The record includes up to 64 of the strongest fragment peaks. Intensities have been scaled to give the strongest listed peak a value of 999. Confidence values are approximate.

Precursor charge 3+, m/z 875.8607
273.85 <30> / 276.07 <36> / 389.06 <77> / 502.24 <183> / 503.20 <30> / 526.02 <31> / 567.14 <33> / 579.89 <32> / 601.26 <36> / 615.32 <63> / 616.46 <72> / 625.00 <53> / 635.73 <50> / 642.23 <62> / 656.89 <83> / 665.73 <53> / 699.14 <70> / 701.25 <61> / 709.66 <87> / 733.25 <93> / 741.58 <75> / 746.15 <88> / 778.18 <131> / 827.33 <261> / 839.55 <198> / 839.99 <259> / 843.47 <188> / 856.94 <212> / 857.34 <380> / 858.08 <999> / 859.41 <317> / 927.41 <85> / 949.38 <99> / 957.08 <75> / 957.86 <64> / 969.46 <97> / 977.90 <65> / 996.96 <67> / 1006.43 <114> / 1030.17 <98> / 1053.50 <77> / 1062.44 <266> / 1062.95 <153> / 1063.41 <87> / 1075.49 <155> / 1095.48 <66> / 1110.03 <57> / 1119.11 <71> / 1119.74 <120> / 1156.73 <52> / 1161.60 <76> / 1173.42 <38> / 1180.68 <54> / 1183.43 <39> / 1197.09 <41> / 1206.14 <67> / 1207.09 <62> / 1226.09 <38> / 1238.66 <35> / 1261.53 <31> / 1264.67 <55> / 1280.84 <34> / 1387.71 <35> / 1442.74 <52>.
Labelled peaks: 276.07 (y2 +EK), 389.06 (y3 +I), 502.24 (y4 +I), 615.32 (y5 +L), 1206.14 (y23^2+), 1442.74 (b15), 778.18 (b16^2+ +L), 949.38 (b19^2+ +TIQ), 1006.43 (b20^2+ +L), 1062.44 (b21^2+ +L), 1119.11 (b22^2+ +I), 839.55 (y7-17), 969.46 (y8 or y18^2+), 503.20 (y4 isotope)
Shortlist:
- TILSGTDGSTIGILLLTIQLLIIEK (confidence 0.90)
Mods: none
Theoretical neutral mass: 2624.5616 Da
Error: -0.5 ppm
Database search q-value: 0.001
Protein: Signal recognition particle subunit SRP72 (SRP72, P38688)
Position in protein: 368-392
Species: Saccharomyces cerevisiae
Stretches of unproven order: T1-I2, L3-L15, T17-Q19, E24-K25

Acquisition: Sample organism: Saccharomyces cerevisiae. The sample: material: Rad3-protein A immunoprecipitate (TFIIH) from whole-cell extract; medium: CSM minus leucine; extract: IgG pull-down, TEV elution, trypsin digest. Protease: trypsin. MS instrument: Orbitrap Eclipse. The fragment scans are low resolution (about ±0.5 m/z).